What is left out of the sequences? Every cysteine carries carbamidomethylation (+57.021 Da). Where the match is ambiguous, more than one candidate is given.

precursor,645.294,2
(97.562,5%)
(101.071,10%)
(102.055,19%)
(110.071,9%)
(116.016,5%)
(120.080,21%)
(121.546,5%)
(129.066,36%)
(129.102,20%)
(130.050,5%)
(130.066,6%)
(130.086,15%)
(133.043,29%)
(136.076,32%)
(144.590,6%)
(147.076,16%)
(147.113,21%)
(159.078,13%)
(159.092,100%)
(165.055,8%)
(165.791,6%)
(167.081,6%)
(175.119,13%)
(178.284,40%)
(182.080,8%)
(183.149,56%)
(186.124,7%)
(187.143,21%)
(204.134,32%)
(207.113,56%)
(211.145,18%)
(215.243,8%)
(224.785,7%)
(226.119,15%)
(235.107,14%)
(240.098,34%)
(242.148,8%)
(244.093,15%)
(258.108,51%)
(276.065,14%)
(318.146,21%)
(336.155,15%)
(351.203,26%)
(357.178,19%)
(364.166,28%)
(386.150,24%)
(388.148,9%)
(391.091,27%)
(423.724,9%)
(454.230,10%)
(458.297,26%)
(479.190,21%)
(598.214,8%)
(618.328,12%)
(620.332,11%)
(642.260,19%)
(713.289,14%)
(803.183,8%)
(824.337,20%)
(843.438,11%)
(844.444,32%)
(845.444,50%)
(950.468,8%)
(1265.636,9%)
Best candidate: SFTIQAYDCGK
Confidence in the match: confident
Modifications: only the fixed ones
Calculated mass: 1288.5758 Da
Bonds covered: 8 of 10
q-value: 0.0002
Source protein: Calsyntenin-1 (CLSTN1, O94985)
Position in protein: 125-135
Precursor neutral mass: 1288.573 Da
Peptide ends: one end was not made by the enzyme
Order taken from the database: S1-F2, I4-Q5
Labelled peaks:
- imm Q, 101.071
- imm F, 120.080
- y1-H2O, 129.102
- y1-NH3, 130.086
- imm C(cam), 133.043
- imm Y, 136.076
- y1, 147.113
- y2-H2O, 186.124
- y2, 204.134
- a2, 207.113
- b2, 235.107
- b3-H2O, 318.146
- b3, 336.155
- y3, 364.166
- y4, 479.190
- y5, 642.260
- y6, 713.289
- y7-NH3, 824.337

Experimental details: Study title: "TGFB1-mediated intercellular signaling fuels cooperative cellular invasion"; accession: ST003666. Species of origin: Homo sapiens. The study asks how leader and follower cell subpopulations, isolated from a collectively invading cancer cell population by image-guided selection (SaGA), communicate during cooperative invasion. Conditioned media from the two subpopulations were compared by label-free proteomics to define differences in their secreted proteins. Recorded for this sample: material: conditioned medium; strain: leader subpopulation. enzyme=trypsin. MS2 spectra: HCD, acquired on Thermo Orbitrap Fusion Lumos Tribrid.